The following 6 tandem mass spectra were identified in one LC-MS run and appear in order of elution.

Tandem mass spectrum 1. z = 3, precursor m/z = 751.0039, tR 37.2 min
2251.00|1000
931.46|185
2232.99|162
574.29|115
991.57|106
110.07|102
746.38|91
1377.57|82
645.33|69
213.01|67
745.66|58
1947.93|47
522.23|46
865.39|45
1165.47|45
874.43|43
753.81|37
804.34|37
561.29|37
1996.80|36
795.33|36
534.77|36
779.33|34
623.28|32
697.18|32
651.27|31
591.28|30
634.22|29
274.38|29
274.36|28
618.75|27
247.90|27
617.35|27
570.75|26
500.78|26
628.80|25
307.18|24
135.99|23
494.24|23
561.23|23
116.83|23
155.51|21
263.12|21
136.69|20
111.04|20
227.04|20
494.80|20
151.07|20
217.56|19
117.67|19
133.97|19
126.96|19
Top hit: (pyro)-QVSSHEQSESTHGQTAPSTGGR (90%)
Mods: cyclisation to pyroglutamate on the N-terminus | Elemental formula: C89H139N31O38
Peak identities:
110.07 immonium H
494.24 a5
522.23 b5
534.77 y11++
574.29 y6
623.28 a6
628.80 y13++
645.33 y7
651.27 b6
746.38 y8
779.33 b7
795.33 b15-NH3++
865.39 y17++
874.43 y9
931.46 y10
1165.47 b11-H2O
1377.57 b13
2251.00 p

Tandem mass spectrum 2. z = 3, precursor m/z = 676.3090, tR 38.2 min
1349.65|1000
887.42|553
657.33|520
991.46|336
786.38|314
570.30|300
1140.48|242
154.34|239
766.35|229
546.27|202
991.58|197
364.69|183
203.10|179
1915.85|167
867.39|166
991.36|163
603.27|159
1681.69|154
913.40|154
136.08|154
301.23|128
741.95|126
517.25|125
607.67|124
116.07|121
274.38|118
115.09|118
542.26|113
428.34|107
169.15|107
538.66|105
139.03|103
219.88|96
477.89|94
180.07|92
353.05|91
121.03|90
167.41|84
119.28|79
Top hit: RGGSTSYGTGSETESPRNPS (90%)
Mods: none | Elemental formula: C80H127N27O35
Peak identities:
136.08 immonium Y
203.10 y2
546.27 b6
570.30 y5
657.33 y6
766.35 b8
786.38 y7
867.39 b9
887.42 y8
1140.48 b12

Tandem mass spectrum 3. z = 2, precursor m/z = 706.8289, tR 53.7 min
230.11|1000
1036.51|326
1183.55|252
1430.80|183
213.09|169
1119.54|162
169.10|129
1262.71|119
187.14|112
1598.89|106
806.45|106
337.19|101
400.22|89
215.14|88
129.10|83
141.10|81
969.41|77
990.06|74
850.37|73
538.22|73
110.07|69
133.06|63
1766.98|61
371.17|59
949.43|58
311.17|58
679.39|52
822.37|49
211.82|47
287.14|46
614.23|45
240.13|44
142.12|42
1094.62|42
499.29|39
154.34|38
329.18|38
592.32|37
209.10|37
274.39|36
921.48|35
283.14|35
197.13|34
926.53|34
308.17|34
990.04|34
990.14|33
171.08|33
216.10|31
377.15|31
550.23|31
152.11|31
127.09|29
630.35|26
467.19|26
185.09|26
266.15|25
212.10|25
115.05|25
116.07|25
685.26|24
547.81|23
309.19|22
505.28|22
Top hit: LTNAVAHVDDM(ox)PN (99%)
Mods: oxidation on M11 | Elemental formula: C58H93N17O22S
Peak identities:
110.07 immonium H
115.05 y1-H2O
133.06 y1
187.14 a2
197.13 b2-H2O
209.10 AH internal
212.10 y2-H2O
213.09 y2-NH3
215.14 b2
216.10 TN internal
230.11 y2
287.14 TNA internal
308.17 VAH internal
311.17 b3-H2O
329.18 b3
377.15 y3
400.22 b4
467.19 HVDD internal
499.29 b5
806.45 b8
850.37 y8-CH4SO
921.48 b9
949.43 y9-CH4SO
1036.51 b10
1119.54 b11-CH4SO
1183.55 b11

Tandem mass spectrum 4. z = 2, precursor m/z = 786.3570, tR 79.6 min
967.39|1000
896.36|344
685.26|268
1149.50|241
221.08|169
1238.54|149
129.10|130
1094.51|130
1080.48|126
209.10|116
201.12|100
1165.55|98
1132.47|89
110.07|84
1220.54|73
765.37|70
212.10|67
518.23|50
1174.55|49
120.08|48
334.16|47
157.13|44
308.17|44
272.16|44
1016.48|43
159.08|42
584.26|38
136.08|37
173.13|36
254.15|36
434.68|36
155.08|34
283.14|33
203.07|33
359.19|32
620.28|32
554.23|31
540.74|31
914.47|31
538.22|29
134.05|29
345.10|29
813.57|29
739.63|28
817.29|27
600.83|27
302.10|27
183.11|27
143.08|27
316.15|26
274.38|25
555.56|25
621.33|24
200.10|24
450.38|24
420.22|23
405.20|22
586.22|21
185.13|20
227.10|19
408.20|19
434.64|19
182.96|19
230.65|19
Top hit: AHVDDM(ox)PNALSALSD (99%)
Mods: oxidation on M6 | Elemental formula: C64H102N18O26S
Peak identities:
110.07 immonium H
134.05 y1
157.13 AL-CO internal
159.08 SA internal
173.13 LS-CO internal
183.11 LS-H2O internal
185.13 AL internal
201.12 LS internal
203.07 y2-H2O
209.10 b2
212.10 PN internal
221.08 y2
254.15 ALS-H2O internal
272.16 ALS internal
283.14 PNA internal
308.17 b3
316.15 y3-H2O
334.16 y3
359.19 SALS internal
405.20 y4
538.22 b5
540.74 b10++
584.26 b11++
685.26 b6
896.36 b8
967.39 b9
1016.48 y10-H2O
1080.48 b10
1149.50 y11
1174.55 b12-CH4SO
1220.54 b12-H2O
1238.54 b12

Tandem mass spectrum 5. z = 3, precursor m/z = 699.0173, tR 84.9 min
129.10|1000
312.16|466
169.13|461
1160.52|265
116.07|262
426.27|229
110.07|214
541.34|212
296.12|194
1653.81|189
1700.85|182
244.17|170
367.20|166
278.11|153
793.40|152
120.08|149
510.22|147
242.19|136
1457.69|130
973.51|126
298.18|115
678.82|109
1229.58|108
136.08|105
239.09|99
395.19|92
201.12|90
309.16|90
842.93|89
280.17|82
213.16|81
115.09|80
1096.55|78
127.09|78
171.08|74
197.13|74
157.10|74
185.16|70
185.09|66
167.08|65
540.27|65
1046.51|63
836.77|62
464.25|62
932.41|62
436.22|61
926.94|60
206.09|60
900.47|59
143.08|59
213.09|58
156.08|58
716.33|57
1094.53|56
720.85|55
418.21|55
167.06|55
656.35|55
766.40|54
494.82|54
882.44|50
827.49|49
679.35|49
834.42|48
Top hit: (pyro)-QSPVDIDTHTAKYDPSLKP (90%)
Mods: cyclisation to pyroglutamate on the N-terminus | Elemental formula: C93H143N23O32
Peak identities:
110.07 immonium H
116.07 y1
136.08 immonium Y
171.08 a2
244.17 y2
278.11 b3-H2O
280.17 PSL-H2O internal
296.12 b3
298.18 PSL internal
312.16 PVD internal
367.20 a4
395.19 b4
426.27 y4-H2O
464.25 TAKY internal
510.22 b5
540.27 PVDID internal
541.34 y5
679.35 y12++
900.47 y16++
1700.85 y15

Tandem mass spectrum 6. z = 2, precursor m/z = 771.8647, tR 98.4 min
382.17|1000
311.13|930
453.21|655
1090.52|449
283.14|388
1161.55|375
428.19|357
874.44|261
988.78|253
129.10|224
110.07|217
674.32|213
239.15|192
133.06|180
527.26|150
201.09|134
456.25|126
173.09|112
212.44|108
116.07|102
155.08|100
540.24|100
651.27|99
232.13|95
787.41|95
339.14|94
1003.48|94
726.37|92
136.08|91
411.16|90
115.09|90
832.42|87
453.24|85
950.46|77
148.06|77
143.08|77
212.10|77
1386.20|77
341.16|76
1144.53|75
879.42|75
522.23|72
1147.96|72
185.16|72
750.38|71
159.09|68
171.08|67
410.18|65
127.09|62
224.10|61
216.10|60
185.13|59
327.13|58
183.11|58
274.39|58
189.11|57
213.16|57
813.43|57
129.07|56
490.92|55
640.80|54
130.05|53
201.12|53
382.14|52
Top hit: (pyro)-QAGAAASESLFVSNHA (99%)
Mods: cyclisation to pyroglutamate on the N-terminus | Elemental formula: C66H99N19O24
Peak identities:
110.07 immonium H
115.09 AA-CO internal
129.07 AG internal
143.08 AA internal
155.08 a2
183.11 SL-H2O internal
201.12 SL internal
212.10 a3
283.14 a4
311.13 b4
339.14 SNH internal
341.16 y3
382.17 b5
410.18 y4-H2O
411.16 y4-NH3
428.19 y4
453.21 b6
522.23 b7-H2O
527.26 y5
540.24 b7
651.27 b8-H2O
674.32 y6
787.41 y7
874.44 y8
1003.48 y9
1090.52 y10
1144.53 y11-NH3
1161.55 y11

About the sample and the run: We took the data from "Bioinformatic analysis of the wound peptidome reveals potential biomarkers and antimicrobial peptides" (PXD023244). Organism(s): Homo sapiens. Sample details: material: wound fluid; method: Q Exactive HF-X, label free, data-dependent acquisition. No protease was used to prepare these peptides.